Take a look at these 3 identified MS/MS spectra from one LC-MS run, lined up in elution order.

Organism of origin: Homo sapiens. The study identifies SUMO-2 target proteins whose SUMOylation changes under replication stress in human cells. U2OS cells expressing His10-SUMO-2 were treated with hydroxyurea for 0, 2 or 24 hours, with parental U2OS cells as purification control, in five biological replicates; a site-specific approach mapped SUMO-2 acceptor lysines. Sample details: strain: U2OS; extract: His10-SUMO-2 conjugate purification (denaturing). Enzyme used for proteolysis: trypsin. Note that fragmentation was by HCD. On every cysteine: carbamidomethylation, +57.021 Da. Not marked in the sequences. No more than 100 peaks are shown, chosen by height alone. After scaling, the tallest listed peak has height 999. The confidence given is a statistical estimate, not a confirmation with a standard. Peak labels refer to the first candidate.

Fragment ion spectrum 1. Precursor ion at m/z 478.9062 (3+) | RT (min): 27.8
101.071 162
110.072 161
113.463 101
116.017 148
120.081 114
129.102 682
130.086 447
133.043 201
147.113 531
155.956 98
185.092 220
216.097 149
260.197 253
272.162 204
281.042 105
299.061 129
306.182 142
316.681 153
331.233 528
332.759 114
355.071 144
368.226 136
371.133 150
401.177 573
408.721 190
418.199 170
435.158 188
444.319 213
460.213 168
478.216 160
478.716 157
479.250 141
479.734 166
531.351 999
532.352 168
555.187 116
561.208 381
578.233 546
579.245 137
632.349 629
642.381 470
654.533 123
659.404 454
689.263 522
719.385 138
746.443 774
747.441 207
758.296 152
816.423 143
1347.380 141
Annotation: 147.113 y1, 260.197 y2, 331.233 y3, 444.319 y4, 531.351 y5, 659.404 y6, 746.443 y7, 401.177 b3, 561.208 b4, 689.263 b5, 129.102 y1-H2O, 130.086 y1-NH3, 642.381 y6-NH3, 758.296 b6-H2O, 579.245 b10-H2O(2+), 216.097 internal QS, 272.162 internal SLA, 101.071 imm Q, 133.043 imm C(cam), 532.352 y5 13C, 747.441 y7 13C
Peptide: DRECQSQSLALK - almost certain, 99%
Precursor error: +2.4 ppm

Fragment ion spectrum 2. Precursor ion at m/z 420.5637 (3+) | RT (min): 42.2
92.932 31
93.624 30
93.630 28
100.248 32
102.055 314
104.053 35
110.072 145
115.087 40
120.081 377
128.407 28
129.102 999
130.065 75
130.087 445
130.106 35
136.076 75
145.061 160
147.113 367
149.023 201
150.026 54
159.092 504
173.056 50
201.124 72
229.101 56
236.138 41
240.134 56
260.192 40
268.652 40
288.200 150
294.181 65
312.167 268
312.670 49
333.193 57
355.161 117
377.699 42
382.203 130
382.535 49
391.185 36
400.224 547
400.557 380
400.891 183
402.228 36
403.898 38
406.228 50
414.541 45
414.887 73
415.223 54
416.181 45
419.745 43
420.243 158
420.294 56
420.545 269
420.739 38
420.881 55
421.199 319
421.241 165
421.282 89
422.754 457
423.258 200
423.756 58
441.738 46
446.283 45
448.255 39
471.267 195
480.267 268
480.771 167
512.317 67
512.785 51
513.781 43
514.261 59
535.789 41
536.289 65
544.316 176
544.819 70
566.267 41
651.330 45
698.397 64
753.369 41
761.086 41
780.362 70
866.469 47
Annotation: 147.113 y1, 333.193 y2, 446.283 y3, 422.754 y6(2+), 480.267 y7(2+), 544.316 y8(2+), 173.056 b1, 416.181 b3, 129.102 y1-H2O, 130.087 y1-NH3, 471.267 y7-H2O(2+), 145.061 a1, 414.887 parent-NH3(3+), 512.317 internal ERIL, 514.261 internal DERI, 102.055 imm E, 159.092 imm W, 130.106 y1-H2O 13C, 415.223 parent-NH3(3+) 13C, 423.258 y6(2+) 13C, 423.756 y6(2+) 13C2, 480.771 y7(2+) 13C, 544.819 y8(2+) 13C
Peptide: [Carbamyl]-EKDERILWK - almost certain, 99%
Precursor error: +1.8 ppm

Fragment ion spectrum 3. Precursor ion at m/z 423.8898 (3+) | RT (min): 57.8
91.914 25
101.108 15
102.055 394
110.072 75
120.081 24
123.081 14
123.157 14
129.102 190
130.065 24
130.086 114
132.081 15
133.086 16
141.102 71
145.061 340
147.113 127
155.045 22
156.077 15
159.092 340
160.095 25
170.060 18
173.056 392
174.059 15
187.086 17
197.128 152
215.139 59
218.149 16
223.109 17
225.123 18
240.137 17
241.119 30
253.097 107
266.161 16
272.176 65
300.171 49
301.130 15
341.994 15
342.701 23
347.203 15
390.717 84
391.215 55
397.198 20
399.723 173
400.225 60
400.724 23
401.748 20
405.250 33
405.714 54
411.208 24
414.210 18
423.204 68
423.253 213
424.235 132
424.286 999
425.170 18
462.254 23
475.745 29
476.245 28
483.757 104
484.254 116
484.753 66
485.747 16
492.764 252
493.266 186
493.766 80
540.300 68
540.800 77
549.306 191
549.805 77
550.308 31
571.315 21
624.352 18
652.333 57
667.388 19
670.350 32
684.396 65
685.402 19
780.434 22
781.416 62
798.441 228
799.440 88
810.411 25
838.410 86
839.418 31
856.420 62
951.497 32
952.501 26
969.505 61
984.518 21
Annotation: 147.113 y1, 571.315 y4, 684.396 y5, 342.701 y5(2+), 798.441 y6, 399.723 y6(2+), 984.518 y7, 492.764 y7(2+), 549.306 y8(2+), 173.056 b1, 129.102 y1-H2O, 130.086 y1-NH3, 266.161 y2-H2O, 781.416 y6-NH3, 484.254 y7-NH3(2+), 145.061 a1, 272.176 internal LW-CO, 300.171 internal LW, 301.130 internal WN, 101.108 imm K, 102.055 imm E, 110.072 imm H, 159.092 imm W, 160.095 imm W 13C, 174.059 b1 13C, 400.225 y6(2+) 13C, 400.724 y6(2+) 13C2, 484.753 y7-NH3(2+) 13C, 493.266 y7(2+) 13C, 493.766 y7(2+) 13C2, 549.805 y8(2+) 13C, 550.308 y8(2+) 13C2, 685.402 y5 13C, 799.440 y6 13C
Peptide: [Carbamyl]-ELWNLRMHK - almost certain, 99%
Precursor error: +2.2 ppm